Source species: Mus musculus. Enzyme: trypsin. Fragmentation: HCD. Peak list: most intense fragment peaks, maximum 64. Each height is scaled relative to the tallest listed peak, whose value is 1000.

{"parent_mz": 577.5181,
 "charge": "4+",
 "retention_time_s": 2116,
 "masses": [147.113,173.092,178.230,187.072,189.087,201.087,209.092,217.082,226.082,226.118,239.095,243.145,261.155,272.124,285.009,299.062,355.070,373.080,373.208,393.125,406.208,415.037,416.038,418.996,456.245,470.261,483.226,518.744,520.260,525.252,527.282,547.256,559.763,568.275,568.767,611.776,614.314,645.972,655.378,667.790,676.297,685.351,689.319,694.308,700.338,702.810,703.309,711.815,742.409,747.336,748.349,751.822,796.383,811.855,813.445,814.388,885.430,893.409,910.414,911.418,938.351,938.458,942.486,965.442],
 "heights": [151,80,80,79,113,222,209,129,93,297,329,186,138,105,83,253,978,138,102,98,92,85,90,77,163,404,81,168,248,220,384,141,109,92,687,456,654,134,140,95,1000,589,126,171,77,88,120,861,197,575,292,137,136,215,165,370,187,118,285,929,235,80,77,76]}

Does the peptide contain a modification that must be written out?
None.

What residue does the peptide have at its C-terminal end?
Lysine, K.

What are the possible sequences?
  KNQEAGHEAAGEEAAEASGPPEK [99%]

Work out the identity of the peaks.
147.113 is y1; 173.092 is internal-EA-CO; 187.072 is internal-GE; 201.087 is internal-EA; 226.118 is b2-NH3; 243.145 is b2; 272.124 is internal-EAA; 373.208 is y3; 470.261 is y4; 483.226 is b9++; 518.744 is b10++; 527.282 is y5; 547.256 is b11++; 611.776 is b12++; 614.314 is y6; 667.790 is b13-NH3++; 676.297 is b13++; 685.351 is y7; 702.810 is b14-H2O++; 703.309 is b14-NH3++; 711.815 is b14++; 747.336 is b15++; 796.383 is y8-H2O; 811.855 is b16++; 814.388 is y8; 885.430 is y9; 938.458 is y10-H2O; 965.442 is b9

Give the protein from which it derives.
Cell growth-regulating nucleolar protein (Lyar, Q08288), residues 222 to 244.